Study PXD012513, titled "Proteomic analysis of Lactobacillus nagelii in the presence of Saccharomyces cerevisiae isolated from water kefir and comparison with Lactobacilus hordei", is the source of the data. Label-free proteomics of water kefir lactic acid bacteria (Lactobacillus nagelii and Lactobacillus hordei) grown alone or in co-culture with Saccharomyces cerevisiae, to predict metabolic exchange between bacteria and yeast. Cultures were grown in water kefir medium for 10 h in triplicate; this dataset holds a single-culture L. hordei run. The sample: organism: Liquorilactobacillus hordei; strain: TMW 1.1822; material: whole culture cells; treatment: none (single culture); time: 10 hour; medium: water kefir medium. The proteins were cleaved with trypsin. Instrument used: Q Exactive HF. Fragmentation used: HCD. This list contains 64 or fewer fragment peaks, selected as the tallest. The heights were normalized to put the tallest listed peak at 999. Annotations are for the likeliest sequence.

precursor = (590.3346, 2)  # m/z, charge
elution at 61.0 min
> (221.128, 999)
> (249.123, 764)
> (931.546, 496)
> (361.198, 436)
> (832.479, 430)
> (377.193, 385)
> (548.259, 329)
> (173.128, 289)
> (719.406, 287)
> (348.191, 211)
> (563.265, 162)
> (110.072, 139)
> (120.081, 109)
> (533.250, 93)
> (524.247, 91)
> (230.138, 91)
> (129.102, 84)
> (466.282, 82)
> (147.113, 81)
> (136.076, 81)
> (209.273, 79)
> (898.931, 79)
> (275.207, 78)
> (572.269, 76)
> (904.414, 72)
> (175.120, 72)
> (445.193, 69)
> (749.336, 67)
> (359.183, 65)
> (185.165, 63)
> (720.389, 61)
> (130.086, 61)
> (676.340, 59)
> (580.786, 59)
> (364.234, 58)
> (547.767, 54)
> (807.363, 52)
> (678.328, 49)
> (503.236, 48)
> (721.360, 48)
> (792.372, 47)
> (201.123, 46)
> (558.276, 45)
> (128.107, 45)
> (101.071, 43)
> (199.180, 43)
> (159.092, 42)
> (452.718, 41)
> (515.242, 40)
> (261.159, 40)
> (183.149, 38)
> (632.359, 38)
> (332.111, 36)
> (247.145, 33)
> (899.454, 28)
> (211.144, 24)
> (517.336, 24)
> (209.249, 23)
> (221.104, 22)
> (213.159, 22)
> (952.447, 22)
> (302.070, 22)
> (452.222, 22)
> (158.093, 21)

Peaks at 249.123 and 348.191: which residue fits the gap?
A difference of 99.068 is observed; it matches valine (V), residue mass 99.068.

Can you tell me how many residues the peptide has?
The peptide has 10 residues.

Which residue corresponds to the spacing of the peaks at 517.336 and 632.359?
Peak-to-peak difference 115.023; matches aspartate (D), residue mass 115.027.

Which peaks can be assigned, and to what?
120.08 immonium F; 129.10 y1-H2O; 130.09 y1-NH3; 147.11 y1; 173.13 internal LS-CO; 185.17 internal VL-CO; 201.12 internal LS; 213.16 internal VL; 221.13 a2; 247.15 internal FV; 249.12 b2; 275.21 y2; 332.11 internal SDE; 348.19 b3; 445.19 internal LSDE; 466.28 y8++; 517.34 y4; 632.36 y5; 792.37 b7; 832.48 y7; 931.55 y8

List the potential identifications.
TFVLSDEIKK
Reliability: very high, 99%

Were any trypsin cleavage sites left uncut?
Missed cleavage count: 1; located after K9.

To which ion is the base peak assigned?
m/z 221.128, ion a2, the first 2 residues (TF), charge 1+, minus CO.

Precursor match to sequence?
Theory gives m/z 590.3346; the error is then 0.0 ppm.

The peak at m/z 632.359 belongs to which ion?
It is y5 at m/z 632.359: the last 5 residues (DEIKK), charge 1+.